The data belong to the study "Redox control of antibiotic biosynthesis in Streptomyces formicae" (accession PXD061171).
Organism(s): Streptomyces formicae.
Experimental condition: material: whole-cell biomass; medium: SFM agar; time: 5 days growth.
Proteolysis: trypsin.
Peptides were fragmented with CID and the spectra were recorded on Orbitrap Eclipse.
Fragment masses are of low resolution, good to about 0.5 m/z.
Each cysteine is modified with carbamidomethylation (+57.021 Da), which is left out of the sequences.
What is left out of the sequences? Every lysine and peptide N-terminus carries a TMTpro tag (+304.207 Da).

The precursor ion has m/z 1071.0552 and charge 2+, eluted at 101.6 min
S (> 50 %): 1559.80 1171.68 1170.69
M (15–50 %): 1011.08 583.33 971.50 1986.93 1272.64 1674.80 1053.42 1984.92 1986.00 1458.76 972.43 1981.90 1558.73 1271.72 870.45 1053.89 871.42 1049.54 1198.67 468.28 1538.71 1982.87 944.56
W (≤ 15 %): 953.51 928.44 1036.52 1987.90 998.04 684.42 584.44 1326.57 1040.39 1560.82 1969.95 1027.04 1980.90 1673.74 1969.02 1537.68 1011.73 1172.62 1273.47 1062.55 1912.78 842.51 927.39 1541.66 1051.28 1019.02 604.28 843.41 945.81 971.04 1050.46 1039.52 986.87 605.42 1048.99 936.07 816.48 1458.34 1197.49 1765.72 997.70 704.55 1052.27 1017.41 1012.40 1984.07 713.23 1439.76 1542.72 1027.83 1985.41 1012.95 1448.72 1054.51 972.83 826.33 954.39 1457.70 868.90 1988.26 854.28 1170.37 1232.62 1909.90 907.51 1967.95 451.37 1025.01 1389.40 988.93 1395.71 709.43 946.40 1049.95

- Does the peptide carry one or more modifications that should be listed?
  None.

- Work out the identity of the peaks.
  604.28  y5
816.48  y7 +LV
944.56  y8 +Q
1170.69  y10 +PE
1271.72  y11 +T
1457.70  y12 +W
1558.73  y13 +T
1673.74  y14 +D
468.28  b1 +Y
583.33  b2 +D
684.42  b3 +T
870.45  b4 +W
971.50  b5 +T
1197.49  b7 +PE
1537.68  b10 +QLV
1439.76  y12-H2O
953.51  b5-H2O
842.51  a4
584.44  b2 13C
954.39  b5-H2O 13C
972.43  b5 13C

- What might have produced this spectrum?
  YDTWTPEQLVNLAMR
Assignment confidence: 0.99
Other contenders: none

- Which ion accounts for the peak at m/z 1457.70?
  Peak m/z 1457.70 -> y12: the last 12 residues (WTPEQLVNLAMR), charge 1+.

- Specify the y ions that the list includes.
  y5, y7, y8, y10, y11, y12, y13 and y14.

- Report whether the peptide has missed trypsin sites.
  No.

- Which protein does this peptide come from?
  D-alanyl-D-alanine carboxypeptidase (KY5_2768c, A0A291Q8D9), residues 176 to 190.